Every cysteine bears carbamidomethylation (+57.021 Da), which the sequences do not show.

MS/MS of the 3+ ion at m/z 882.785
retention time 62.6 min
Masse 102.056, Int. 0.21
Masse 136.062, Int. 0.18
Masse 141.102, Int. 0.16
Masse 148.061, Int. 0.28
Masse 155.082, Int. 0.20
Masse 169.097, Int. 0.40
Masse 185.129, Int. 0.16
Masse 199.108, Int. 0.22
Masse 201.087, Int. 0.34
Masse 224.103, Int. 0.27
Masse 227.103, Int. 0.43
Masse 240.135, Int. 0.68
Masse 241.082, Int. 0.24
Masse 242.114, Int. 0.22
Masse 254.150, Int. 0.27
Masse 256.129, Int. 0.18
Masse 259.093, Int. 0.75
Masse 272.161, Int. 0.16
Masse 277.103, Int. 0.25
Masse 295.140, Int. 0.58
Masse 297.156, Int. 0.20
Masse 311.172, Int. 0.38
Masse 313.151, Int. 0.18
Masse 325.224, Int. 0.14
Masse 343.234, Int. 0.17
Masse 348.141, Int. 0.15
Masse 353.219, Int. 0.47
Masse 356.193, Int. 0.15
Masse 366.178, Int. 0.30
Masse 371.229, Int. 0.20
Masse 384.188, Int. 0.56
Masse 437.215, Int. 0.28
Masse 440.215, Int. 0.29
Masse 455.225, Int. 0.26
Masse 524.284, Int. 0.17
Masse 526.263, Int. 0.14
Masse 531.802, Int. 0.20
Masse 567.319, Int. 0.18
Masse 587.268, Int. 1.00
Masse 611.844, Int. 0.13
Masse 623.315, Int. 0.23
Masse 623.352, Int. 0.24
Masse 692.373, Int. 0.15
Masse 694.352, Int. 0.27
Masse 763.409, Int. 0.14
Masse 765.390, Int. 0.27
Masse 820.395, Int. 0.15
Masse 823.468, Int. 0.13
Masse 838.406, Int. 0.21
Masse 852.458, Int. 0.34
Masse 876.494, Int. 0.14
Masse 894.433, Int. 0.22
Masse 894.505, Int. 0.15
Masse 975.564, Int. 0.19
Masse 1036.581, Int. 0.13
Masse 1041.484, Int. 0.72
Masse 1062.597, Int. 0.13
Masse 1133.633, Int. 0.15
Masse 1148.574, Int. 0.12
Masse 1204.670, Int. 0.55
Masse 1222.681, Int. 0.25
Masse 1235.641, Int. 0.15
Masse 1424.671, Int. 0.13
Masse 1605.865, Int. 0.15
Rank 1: LASVPAGGAVAVSAAPGSAAPAAGSAPAAAEE, probability 90%
Chemical formula: C113H184N32O41; Theoretical neutral mass: 2645.3297 Da; Intensity explained: 59%; Backbone bonds with an ion: 11 of 31; From protein: Large ribosomal subunit protein P2 (RPLP2, P05387); Residues: 62-93; Species: Homo sapiens; Measured neutral mass: 2645.333 Da; Residues whose order the peaks leave open: L1-A2, P5-V10, V12-A15, P16-A20, P21-A26, P27-A29
Interpreted peaks:
- imm E, 102.056
- y1, 148.061
- b2, 185.129
- internal-PGS-H2O, 224.103
- internal-AAP, 240.135
- internal-PGS, 242.114
- b3-H2O, 254.150
- internal-SAP, 256.129
- y2-H2O, 259.093
- b3, 272.161
- y2, 277.103
- internal-AAPG, 297.156
- internal-AAPA, 311.172
- internal-APGS, 313.151
- a4, 343.234
- y3, 348.141
- b4-H2O, 353.219
- b4, 371.229
- internal-PGSAA, 384.188
- internal-PAAAE, 440.215
- internal-PAAGSA, 455.225
- y6, 587.268
- b10, 823.468
- b11-H2O, 876.494
- b11, 894.505
- b12-H2O, 975.564
- y12, 1041.484
- b13-H2O, 1062.597
- b14-H2O, 1133.633
- b15-H2O, 1204.670
- b15, 1222.681
- y17, 1424.671
- b20, 1605.865

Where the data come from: The sample was obtained from Homo sapiens. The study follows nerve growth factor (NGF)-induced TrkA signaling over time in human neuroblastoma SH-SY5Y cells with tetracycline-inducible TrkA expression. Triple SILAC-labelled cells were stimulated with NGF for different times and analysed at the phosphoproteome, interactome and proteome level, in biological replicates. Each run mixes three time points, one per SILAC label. Sample conditions: strain: SH-SY5Y; material: cells; genotype: tetracycline-inducible TrkA expression, induced; treatment: NGF, unstimulated control (SILAC mix); method: Q Exactive, triple SILAC labelling; extract: phosphopeptides, SCX fractionation and TiO2 enrichment; silac time points: 0, 10, 45 min; fraction: SCX S07_S08. The spectra were recorded with HCD fragmentation.